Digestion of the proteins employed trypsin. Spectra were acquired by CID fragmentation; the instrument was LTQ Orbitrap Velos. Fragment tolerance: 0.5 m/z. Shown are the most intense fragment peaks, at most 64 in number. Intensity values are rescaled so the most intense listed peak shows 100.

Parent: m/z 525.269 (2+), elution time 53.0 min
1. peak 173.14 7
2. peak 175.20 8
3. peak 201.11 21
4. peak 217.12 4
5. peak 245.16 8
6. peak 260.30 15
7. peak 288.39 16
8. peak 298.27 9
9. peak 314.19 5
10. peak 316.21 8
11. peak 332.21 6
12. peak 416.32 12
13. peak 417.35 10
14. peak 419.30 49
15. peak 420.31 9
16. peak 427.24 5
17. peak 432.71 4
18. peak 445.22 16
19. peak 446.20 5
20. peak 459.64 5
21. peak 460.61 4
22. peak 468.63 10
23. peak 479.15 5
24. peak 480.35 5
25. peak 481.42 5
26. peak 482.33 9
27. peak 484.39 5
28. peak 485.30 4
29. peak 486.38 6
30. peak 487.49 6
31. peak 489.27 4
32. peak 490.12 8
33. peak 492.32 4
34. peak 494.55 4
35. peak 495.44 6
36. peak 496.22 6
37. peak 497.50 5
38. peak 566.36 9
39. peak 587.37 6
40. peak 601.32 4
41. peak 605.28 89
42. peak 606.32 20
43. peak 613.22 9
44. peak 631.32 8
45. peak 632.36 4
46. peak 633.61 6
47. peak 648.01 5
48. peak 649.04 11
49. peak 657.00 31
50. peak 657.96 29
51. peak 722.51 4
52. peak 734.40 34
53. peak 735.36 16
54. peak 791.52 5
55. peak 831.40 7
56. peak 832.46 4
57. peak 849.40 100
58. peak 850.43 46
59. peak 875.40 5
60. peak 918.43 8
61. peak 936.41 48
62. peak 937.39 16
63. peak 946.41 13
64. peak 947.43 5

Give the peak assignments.
y1 +R at 175.20; y3 +ML at 419.30; y5 +SV at 605.28; y6 +E at 734.40; y7 +D at 849.40; y8 +S at 936.41; y8^2+ at 468.63; b2 +LS at 201.11; b3 +D at 316.21; b4 +E at 445.22; b6 +SV at 631.32; b8 +ML at 875.40; y5-H2O at 587.37; y7-H2O at 831.40; y7-H2O^2+ at 416.32; y8-H2O at 918.43; b3-H2O at 298.27; b4-H2O at 427.24; b6-H2O at 613.22; a2 at 173.14; y3 M+1 at 420.31; b4 M+1 at 446.20; y5 M+1 at 606.32; b6 M+1 at 632.36; y6 M+1 at 735.36; y7 M+1 at 850.43; y8 M+1 at 937.39

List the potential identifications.
LSDESVMLR
Reliability: 0.99

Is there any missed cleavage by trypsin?
None present.